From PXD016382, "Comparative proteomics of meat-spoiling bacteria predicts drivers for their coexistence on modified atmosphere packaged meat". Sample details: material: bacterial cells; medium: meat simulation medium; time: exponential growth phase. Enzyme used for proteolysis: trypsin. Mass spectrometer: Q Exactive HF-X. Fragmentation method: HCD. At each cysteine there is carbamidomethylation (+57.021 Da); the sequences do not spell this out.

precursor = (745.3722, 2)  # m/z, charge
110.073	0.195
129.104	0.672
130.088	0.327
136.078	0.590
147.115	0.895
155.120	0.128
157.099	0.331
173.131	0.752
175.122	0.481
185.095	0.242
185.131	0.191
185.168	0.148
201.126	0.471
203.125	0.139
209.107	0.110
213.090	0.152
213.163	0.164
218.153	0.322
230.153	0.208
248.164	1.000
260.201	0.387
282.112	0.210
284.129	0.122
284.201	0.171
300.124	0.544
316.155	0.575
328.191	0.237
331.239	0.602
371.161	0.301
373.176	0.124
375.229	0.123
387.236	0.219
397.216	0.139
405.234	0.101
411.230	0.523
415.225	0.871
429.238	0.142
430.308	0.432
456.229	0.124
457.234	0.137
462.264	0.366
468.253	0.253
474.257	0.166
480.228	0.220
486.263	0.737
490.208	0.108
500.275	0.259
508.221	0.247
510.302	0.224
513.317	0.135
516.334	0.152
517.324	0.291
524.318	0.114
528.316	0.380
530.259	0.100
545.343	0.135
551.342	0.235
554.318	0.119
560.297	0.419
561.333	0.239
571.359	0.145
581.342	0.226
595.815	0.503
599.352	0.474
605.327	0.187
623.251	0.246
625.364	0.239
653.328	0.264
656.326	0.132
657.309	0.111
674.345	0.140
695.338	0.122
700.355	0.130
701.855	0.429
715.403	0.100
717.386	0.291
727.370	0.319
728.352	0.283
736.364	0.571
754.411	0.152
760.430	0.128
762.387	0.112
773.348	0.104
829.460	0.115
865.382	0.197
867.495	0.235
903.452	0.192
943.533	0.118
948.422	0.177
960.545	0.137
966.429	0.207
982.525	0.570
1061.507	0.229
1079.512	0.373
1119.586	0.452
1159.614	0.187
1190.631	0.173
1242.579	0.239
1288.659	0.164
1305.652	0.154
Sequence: SPDAHDLETLYTK
Confidence in the match: 0.99
Elemental formula: C65H100N16O24; Share of listed intensity explained: 47%; Bonds covered: 12 of 12; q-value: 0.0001; Protein: Glutamyl-tRNA(Gln) amidotransferase subunit A (gatA, A0A1D2L951); Location: 331-343; Protein's organism: Brochothrix thermosphacta; Precursor neutral mass: 1488.730 Da; Order not shown by the fragments: none
Assignments:
imm(H)	110.073
y1-H2O	129.104
y1-NH3	130.088
imm(Y)	136.078
y1	147.115
a2	157.099
b2	185.095
internal-AH	209.107
internal-PD	213.090
y2-H2O	230.153
y2	248.164
b3-H2O	282.112
internal-PDA	284.129
b3	300.124
b4	371.161
y3	411.230
a5	480.228
b5-H2O	490.208
b5	508.221
y4	524.318
y9(2+)	560.297
y10(2+)	595.815
b6	623.251
y5	625.364
y11(2+)	653.328
y12(2+)	701.855
precursor-H2O(2+)	736.364
y6	754.411
b8	865.382
y7	867.495
b9-H2O	948.422
b9	966.429
y8	982.525
b10-H2O	1061.507
b10	1079.512
y9	1119.586
y10	1190.631
b11	1242.579
y11	1305.652